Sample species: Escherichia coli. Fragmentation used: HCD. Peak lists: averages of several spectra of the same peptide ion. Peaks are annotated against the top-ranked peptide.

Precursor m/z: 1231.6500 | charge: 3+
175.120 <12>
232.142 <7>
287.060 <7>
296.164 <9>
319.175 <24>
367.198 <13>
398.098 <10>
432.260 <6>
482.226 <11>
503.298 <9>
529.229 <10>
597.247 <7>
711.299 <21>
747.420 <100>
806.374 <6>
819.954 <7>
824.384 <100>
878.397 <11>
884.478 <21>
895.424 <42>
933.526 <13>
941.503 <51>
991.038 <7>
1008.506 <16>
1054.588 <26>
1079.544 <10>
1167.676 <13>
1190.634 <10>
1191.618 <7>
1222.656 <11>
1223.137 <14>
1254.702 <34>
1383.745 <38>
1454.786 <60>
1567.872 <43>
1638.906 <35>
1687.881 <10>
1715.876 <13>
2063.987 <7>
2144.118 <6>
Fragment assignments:
y_1 +R: 175.120
y_2 +G: 232.142
y_3 +S: 319.175
y_4 +I: 432.260
y_5 +A: 503.298
y_7 +PF: 747.420
y_8 +H: 884.478
y_9 +G: 941.503
y_10 +L: 1054.588
y_11 +L: 1167.676
y_12 +S: 1254.702
y_13 +E: 1383.745
y_14 +A: 1454.786
y_15 +L: 1567.872
y_16 +A: 1638.906
y_16(2+): 819.954
y_18(2+) +NL: 933.526
y_19(2+) +D: 991.038
Best hit: EGGVRISSTAVR[Deamidated]QALADDNLALAESLLGHPFAISGR
Certainty: 0.55
Also possible: EGGVR[Deamidated]ISSTAVRQALADDNLALAESLLGHPFAISGR (0.30)
The doubt is over which residue is modified.
Protein: Bifunctional riboflavin kinase/FMN adenylyltransferase (ribF, P0AG40); Position in protein: 159-194; Species: Escherichia coli